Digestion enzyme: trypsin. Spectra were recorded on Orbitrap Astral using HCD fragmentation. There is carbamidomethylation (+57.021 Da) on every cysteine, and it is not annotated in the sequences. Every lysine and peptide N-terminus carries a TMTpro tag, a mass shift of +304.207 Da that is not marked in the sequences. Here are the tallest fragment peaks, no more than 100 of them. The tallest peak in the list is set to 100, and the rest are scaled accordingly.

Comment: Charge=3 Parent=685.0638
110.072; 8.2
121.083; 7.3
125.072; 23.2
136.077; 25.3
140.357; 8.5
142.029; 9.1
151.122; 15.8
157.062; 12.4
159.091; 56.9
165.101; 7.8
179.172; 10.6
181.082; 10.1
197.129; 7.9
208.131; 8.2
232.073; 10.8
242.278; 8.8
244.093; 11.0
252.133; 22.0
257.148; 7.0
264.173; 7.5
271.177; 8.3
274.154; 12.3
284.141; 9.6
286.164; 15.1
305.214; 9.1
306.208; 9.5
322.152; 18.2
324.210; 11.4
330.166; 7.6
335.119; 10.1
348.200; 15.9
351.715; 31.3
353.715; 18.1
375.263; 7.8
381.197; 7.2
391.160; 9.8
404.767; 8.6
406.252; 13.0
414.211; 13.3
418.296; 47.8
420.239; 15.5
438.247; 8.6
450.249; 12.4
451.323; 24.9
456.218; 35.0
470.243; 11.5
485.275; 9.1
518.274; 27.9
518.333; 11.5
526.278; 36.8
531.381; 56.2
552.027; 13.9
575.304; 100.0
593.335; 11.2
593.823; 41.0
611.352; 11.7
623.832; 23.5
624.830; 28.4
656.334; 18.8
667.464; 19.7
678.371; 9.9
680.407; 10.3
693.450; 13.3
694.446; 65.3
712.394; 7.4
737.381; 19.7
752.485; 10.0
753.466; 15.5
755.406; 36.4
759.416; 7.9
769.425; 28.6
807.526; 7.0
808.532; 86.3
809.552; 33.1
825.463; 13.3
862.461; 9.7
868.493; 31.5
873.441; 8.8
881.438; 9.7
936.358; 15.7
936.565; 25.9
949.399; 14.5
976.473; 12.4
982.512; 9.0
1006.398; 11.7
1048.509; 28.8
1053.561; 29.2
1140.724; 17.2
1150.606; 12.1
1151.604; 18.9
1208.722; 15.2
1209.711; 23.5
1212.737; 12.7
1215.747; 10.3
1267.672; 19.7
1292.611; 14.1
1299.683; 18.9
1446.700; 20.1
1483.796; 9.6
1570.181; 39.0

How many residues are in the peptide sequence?
12 residues long.

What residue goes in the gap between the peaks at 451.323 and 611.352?
That is a gap of 160.029, so it matches cysteine (C) with carbamidomethylation (residue mass 160.031).

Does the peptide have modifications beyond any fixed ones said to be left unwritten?
Negative.

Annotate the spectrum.
m/z 451.32: y1 +K
m/z 611.35: y2 +C
m/z 712.39: y3 +T
m/z 769.43: y4 +G
m/z 575.30: y7²⁺ +PPW
m/z 623.83: y8²⁺ +P
m/z 418.30: b1 +L
m/z 531.38: b2 +I
m/z 694.45: b3 +Y
m/z 807.53: b4 +L
m/z 593.34: y2-H2O
m/z 518.27: y6-NH3²⁺
m/z 136.08: immonium Y
m/z 159.09: immonium W
m/z 305.21: cleaved tag

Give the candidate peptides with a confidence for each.
LIYLPPPWGTCK 99%

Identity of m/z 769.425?
The peak at m/z 769.425 comes from y4, that is, the last 4 residues (GTCK), charge 1+.